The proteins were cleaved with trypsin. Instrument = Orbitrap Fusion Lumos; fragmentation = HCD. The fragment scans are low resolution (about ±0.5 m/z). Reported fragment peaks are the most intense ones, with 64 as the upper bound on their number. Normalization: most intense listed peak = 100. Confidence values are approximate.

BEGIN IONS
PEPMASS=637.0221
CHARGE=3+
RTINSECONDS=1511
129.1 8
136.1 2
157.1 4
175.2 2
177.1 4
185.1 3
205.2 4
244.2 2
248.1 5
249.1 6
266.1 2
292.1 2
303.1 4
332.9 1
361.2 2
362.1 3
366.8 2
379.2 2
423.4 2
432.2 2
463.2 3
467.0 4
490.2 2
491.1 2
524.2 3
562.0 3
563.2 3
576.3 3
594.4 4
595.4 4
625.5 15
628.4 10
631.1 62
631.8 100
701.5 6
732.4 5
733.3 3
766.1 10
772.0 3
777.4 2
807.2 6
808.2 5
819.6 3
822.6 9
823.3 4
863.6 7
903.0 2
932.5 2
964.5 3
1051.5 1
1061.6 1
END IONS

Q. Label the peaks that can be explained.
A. 175.2 = y1 +R, 303.1 = y2 +Q, 432.2 = y3 +E, 732.4 = y6 +TAK, 366.8 = y6²⁺, 932.5 = y8 +SL, 467.0 = y8²⁺, 1061.6 = y9 +E, 595.4 = y10²⁺ +K, 701.5 = y12²⁺ +VL, 766.1 = y13²⁺ +E, 822.6 = y14²⁺ +I, 266.1 = b2 +QH, 379.2 = b3 +I, 157.1 = y1-H2O, 248.1 = b2-H2O, 249.1 = b2-NH3, 362.1 = b3-NH3, 491.1 = b4-NH3, 733.3 = y6 M+1

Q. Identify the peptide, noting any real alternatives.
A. QHIEVLKESLTAKEQR
Assignment confidence: 99%

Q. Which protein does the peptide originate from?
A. ERC protein 2 (Erc2, Q6PH08), residues 469 to 484; it is shared, with other genes numbering 1.

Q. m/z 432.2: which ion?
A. m/z 432.2 corresponds to y3, i.e. the last 3 residues (EQR), charge 1+.

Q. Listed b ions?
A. b2 and b3.